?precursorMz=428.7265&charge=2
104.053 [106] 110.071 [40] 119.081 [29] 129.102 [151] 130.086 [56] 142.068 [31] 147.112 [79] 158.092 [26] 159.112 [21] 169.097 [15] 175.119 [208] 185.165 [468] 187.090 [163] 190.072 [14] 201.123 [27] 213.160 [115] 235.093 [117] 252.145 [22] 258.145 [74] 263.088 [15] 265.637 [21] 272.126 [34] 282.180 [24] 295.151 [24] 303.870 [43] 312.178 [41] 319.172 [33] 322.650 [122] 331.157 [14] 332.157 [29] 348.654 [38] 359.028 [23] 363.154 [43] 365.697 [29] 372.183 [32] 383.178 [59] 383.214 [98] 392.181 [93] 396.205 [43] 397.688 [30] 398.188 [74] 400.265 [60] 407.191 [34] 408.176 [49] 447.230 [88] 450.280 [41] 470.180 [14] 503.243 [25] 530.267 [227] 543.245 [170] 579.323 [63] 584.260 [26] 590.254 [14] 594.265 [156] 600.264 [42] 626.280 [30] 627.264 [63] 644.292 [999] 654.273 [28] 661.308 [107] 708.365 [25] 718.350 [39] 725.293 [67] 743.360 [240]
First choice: IVTC(+57.02)AHR
Conf.: very high
Formula: C35H61N13O10S; Calculated mass: 855.4385 Da; Precursor error: -0.1 ppm; Backbone bonds with an ion: 6 of 6; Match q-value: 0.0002; Taxon: Homo sapiens; Precursor neutral mass: 855.438 Da
Peak labels:
y5+ 644.292
a2+ 185.165
y6+ 743.360
y1+ 175.119
y4+ 543.245
y5++ 322.650
b2+ 213.160
y3+ 383.214
y5-NH3+ 627.264
y2+ 312.178
Imm-H 110.071
y4++ 272.126
y6++ 372.183
y5-H2O+ 626.280
int(VT) 201.123
y1-NH3+ 158.092
y2-NH3+ 295.151
int(TC(+57.02)AH) 470.180

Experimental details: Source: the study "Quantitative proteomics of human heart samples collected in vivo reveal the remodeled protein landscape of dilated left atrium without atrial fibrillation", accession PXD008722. The sample material stems from Homo sapiens. The sample: material: right atrium biopsy; clinical group: mitral valve regurgitation; fraction: 12. Protein cleavage by trypsin. MS/MS on Q Exactive, fragmentation by HCD.